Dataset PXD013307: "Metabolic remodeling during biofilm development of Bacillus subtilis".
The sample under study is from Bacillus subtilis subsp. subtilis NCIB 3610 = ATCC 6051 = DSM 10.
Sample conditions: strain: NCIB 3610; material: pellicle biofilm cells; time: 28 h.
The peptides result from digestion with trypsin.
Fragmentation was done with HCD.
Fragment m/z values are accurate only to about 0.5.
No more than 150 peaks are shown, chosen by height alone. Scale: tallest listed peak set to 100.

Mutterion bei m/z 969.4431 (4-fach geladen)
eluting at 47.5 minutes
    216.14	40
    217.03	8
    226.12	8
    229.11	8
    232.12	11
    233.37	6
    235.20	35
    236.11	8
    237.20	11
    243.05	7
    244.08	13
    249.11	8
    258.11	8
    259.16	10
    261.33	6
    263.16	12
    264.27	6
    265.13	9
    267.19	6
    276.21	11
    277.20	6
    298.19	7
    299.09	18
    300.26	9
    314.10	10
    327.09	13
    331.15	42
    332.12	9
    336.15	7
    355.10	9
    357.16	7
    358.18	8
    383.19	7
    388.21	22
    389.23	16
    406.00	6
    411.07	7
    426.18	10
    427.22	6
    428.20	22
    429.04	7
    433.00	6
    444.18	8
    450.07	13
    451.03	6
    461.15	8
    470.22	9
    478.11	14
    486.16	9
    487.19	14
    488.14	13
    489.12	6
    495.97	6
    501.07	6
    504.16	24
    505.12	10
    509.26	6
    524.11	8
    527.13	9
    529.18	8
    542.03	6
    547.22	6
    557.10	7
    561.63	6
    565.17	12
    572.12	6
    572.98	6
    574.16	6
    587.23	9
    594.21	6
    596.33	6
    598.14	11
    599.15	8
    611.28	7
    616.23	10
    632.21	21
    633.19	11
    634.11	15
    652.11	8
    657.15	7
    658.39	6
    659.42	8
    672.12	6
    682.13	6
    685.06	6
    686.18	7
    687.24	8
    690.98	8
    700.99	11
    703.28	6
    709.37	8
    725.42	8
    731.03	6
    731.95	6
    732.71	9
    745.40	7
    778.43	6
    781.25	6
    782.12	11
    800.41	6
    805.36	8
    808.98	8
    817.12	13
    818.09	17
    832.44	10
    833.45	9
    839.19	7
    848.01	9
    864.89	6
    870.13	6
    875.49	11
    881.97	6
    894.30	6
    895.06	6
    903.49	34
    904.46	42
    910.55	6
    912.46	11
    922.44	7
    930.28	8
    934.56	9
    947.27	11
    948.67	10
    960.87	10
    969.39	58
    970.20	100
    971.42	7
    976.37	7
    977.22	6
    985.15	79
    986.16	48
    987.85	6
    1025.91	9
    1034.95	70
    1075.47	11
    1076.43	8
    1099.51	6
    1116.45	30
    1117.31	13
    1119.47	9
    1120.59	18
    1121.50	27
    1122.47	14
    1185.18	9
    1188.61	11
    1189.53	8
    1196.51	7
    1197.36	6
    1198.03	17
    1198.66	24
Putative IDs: {"SQDFSSSGNNNELTYYVYGDSENDIKDTVKDIEK": "confident"}
Mods: none | Molecular formula: C165H248N42O66 | Calculated mass: 3873.7341 Da | Precursor error: +2.4 ppm | Backbone bonds with an ion: 16 of 33 | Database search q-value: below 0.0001 | From protein: Swarming motility protein SwrC (swrC, O31501) | Protein positions: 681-714 | Organism: Bacillus subtilis | Order not fixed by the main ion series: S1-Q2, S7-Y15, G19-D20, S21-D24, K26-D27, T28-V29, D31-I32, E33-K34
Peak assignments: 216.14 b2, 276.21 y2, 331.15 b3, 478.11 b4, 504.16 y4, 505.12 y4 isotope, 547.22 b5-18, 565.17 b5, 632.21 y5, 633.19 y5 isotope, 652.11 b6, 832.44 y7, 903.49 y16^2, 904.46 b16^2, 985.15 y17^2, 1034.95 y18^2, 1075.47 y9, 1076.43 y9 isotope, 1116.45 y19^2, 1121.50 b20^2, 1188.61 y10, 1189.53 y10 isotope